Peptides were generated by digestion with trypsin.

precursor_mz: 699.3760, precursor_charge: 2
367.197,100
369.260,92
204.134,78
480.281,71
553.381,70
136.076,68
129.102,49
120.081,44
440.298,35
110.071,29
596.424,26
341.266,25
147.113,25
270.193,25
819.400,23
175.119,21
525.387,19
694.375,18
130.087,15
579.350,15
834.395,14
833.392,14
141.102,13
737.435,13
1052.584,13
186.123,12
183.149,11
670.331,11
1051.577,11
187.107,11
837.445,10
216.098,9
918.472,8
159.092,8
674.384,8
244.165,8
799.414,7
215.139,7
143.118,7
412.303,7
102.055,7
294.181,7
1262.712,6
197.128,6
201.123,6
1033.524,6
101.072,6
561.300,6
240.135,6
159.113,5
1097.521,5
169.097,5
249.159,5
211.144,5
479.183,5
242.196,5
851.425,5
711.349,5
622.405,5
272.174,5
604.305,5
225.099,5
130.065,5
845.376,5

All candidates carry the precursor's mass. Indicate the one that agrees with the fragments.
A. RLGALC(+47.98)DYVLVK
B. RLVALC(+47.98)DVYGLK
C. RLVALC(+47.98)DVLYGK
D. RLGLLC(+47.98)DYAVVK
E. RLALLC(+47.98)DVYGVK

RLVALC(+47.98)DVLYGK, listed as C.

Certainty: good
Peaks accounted for:
y1-H2O: 129.102
y1-NH3: 130.087
imm Y: 136.076
y1: 147.113
y2-H2O: 186.123
y2-NH3: 187.107
y2: 204.134
a2: 242.196
b2: 270.193
a3: 341.266
y3: 367.197
b3: 369.260
a4: 412.303
b4: 440.298
int(LC(+47.98)DV): 479.183
y4: 480.281
a5: 525.387
b5: 553.381
y5: 579.350
y6: 694.375
b7: 819.400
y7: 845.376
b8: 918.472